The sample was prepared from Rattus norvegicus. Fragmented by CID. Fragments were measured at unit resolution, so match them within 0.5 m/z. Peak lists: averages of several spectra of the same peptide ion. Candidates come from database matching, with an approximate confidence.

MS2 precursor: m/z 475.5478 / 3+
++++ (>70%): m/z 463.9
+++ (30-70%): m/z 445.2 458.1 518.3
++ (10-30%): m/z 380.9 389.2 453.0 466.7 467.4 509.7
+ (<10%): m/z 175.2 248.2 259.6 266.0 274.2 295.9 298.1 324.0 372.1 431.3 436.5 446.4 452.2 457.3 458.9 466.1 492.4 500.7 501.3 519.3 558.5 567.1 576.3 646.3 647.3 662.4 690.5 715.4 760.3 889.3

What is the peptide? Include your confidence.
EYKDQNEEDVR
Probability correct: 0.99

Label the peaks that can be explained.
175.2 = y1 +R, 274.2 = y2 +V, 389.2 = y3 +D, 518.3 = y4 +E, 647.3 = y5 +E, 445.2 = y7^2 +QN, 576.3 = b9^2, 501.3 = y4-NH3, 646.3 = b5-H2O, 760.3 = b6-H2O, 509.7 = b8-H2O^2, 380.9 = b6-H2O^2 or y6^2

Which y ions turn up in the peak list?
y1, y2, y3, y4, y5 and y7.